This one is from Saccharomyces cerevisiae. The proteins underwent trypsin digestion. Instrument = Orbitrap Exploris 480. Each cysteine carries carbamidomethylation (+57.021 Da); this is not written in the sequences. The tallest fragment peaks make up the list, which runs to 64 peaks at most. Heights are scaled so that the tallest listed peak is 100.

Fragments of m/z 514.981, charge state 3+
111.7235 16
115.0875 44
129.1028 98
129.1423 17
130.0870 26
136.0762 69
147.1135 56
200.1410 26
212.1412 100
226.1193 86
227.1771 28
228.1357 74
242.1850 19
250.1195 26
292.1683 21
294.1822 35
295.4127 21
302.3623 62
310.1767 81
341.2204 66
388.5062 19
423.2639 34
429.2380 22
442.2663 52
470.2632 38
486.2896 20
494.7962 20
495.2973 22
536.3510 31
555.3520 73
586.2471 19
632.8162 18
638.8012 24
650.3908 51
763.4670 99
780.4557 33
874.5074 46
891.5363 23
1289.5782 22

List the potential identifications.
LKELAPQINLLYK, probability 98%

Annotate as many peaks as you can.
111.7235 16 ?
115.0875 44 ?
129.1028 98 y(1)-H2O
129.1423 17 ?
130.0870 26 y(1)-NH3
136.0762 69 imm(Y)
147.1135 56 y(1)
200.1410 26 internal IN-CO
212.1412 100 ?
226.1193 86 internal PQ
227.1771 28 internal LL
228.1357 74 internal IN
242.1850 19 b(2)
250.1195 26 ?
292.1683 21 y(2)-H2O
294.1822 35 ?
295.4127 21 ?
302.3623 62 ?
310.1767 81 y(2)
341.2204 66 internal INL
388.5062 19 ?
423.2639 34 y(3)
429.2380 22 ?
442.2663 52 internal KELA
470.2632 38 ?
486.2896 20 y(8)-NH3++
494.7962 20 y(8)++
495.2973 22 b(9)-H2O++
536.3510 31 y(4)
555.3520 73 b(5)
586.2471 19 ?
632.8162 18 ?
638.8012 24 ?
650.3908 51 y(5)
763.4670 99 y(6)
780.4557 33 b(7)
874.5074 46 y(7)-NH3
891.5363 23 y(7)
1289.5782 22 ?

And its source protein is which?
Translocation protein SEC66 (SEC66, P33754), residues 110 to 122.

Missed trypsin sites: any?
1, on the C-terminal side of K2.

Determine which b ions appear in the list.
b2, b5 and b7.